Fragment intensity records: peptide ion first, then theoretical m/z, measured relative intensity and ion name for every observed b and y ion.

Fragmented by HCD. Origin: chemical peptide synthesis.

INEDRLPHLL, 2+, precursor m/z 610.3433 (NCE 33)
488.254 100% (b8^2)
741.389 60% (b6)
975.501 60% (b8)
1106.595 39% (y9)
628.305 26% (b5)
553.801 23% (y9^2)
992.552 21% (y8)
245.186 17% (y2)
544.796 15% (b9^2)
371.198 12% (b6^2)
838.442 12% (b7)
228.134 11% (b2)
419.725 11% (b7^2)
863.510 9% (y7)
382.245 7% (y3)
132.102 5% (y1)
314.656 3% (b5^2)
374.745 2% (y6^2)
496.780 2% (y8^2)

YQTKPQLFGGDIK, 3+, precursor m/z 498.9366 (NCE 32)
974.531 100% (y9)
260.197 97% (y2)
487.769 53% (y9^2)
147.113 45% (y1)
636.335 45% (y6)
489.267 42% (y5)
292.129 29% (b2)
749.419 29% (y7)
602.340 16% (y11^2)
551.816 13% (y10^2)
666.370 8% (y12^2)
877.478 8% (y8)
393.177 5% (b3)
432.245 5% (y4)
746.383 5% (b6)
859.467 5% (b7)
375.224 3% (y3)
618.325 3% (b5)
1102.625 3% (y10)

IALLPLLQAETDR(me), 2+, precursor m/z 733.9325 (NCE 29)
1056.568 100% (y9)
298.213 48% (b3)
528.788 30% (y9^2)
185.128 16% (b2)
733.348 10% (y6)
585.330 8% (y10^2)
846.432 8% (y7)
1169.652 7% (y10)
411.297 5% (b4)
605.289 5% (y5)
959.516 4% (y8)
189.135 3% (y1)
1282.737 3% (y11)
534.252 2% (y4)
621.433 2% (b6)
405.209 1% (y3)
508.349 1% (b5)

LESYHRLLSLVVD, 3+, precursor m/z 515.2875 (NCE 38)
243.134 100% (b2)
550.298 87% (b9^2)
134.045 79% (y1)
506.782 36% (b8^2)
233.113 33% (y2)
450.240 29% (b7^2)
1212.674 23% (b10)
393.698 18% (b6^2)
606.840 17% (b10^2)
1099.589 17% (b9)
330.166 11% (b3)
786.389 10% (b6)
1012.557 6% (b8)

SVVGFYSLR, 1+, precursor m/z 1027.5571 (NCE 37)
175.119 100% (y1)
187.108 66% (b2)
343.198 59% (b4)
286.176 23% (b3)
375.235 22% (y3)
288.203 20% (y2)
490.266 16% (b5)
538.298 13% (y4)
742.388 11% (y6)
685.367 7% (y5)
841.457 7% (y7)
940.525 4% (y8)
653.329 2% (b6)

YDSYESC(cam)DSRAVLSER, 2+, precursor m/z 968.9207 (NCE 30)
829.876 100% (y14^2)
459.262 25% (y8^2)
640.307 18% (y11^2)
917.516 15% (y8)
175.119 10% (y1)
1020.325 9% (b8)
674.383 5% (y6)
504.278 4% (y4)
391.194 3% (y3)
279.098 2% (b2)
366.130 2% (b3)
603.346 1% (y5)
658.235 1% (b5)
887.389 1% (y15^2)

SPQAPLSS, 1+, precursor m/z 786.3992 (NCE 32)
384.188 100% (b4)
403.219 96% (y4)
313.151 38% (b3)
474.256 29% (y5)
594.325 12% (b6)
481.241 11% (b5)
185.092 10% (b2)
681.357 7% (b7)
699.367 6% (y7)
193.082 5% (y2)
306.166 5% (y3)

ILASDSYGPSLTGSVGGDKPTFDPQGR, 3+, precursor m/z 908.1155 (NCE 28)
457.252 100% (y4)
986.990 52% (y20^2)
227.175 43% (b2)
958.479 38% (y19^2)
917.448 29% (y8)
1068.521 25% (y21^2)
1248.585 25% (y25^2)
1112.037 20% (y22^2)
1213.067 18% (y24^2)
1274.612 16% (y12)
298.213 12% (b3)
1169.551 12% (y23^2)
1517.734 12% (y15)
759.371 11% (y15^2)
809.895 11% (y16^2)
1045.542 11% (y9)
572.279 5% (y5)
866.437 5% (y17^2)
1373.681 5% (y13)
1460.713 5% (y14)
175.119 4% (y1)
232.140 4% (y2)
385.245 4% (b4)
500.271 4% (b5)
587.304 4% (b6)
637.810 4% (y12^2)
687.344 4% (y13^2)
807.388 4% (b8)
909.953 4% (y18^2)
1160.569 4% (y10)
1217.591 4% (y11)
1618.782 4% (y16)
523.275 2% (y9^2)
609.299 2% (y11^2)
730.860 2% (y14^2)
1305.128 2% (y26^2)

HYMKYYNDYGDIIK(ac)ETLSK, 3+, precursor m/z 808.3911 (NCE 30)
725.790 100% (b11^2)
860.509 92% (y7)
1145.641 86% (y10)
747.425 83% (y6)
301.130 65% (b2)
558.234 63% (b8^2)
577.319 43% (y5)
234.145 37% (y2)
147.113 35% (y1)
448.277 29% (y4)
973.593 28% (y8)
782.332 27% (b12^2)
1308.705 21% (y11)
1088.620 20% (y9)
432.170 12% (b3)
639.766 12% (b9^2)
347.229 10% (y3)
886.392 10% (b6)
1143.554 10% (y18^2)
430.758 9% (y7^2)
1062.022 9% (y17^2)
500.721 8% (b7^2)

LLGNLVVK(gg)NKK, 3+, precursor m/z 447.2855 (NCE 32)
730.457 100% (y5)
829.525 59% (y6)
557.341 51% (y9^2)
631.389 46% (y4)
613.883 27% (y10^2)
389.251 18% (y3)
471.808 14% (y7^2)
227.175 13% (b2)
942.609 13% (y7)
528.830 12% (y8^2)
147.113 11% (y1)
398.240 10% (b4)
415.266 7% (y6^2)
275.208 6% (y2)
365.732 3% (y5^2)
1113.674 3% (y9)

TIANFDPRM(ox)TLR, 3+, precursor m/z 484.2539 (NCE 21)
618.811 100% (y10^2)
395.224 51% (y6^2)
215.139 11% (b2)
583.293 8% (y9^2)
662.314 6% (b6)
526.271 2% (y8^2)
675.353 2% (y11^2)
286.176 1% (b3)

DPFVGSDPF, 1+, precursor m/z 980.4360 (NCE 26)
718.304 100% (b7)
360.155 86% (b3)
459.224 64% (b4)
263.139 39% (y2)
621.288 31% (y6)
516.245 28% (b5)
603.277 26% (b6)
378.166 9% (y3)
522.219 8% (y5)
213.087 6% (b2)
768.356 5% (y7)
815.357 5% (b8)
865.409 2% (y8)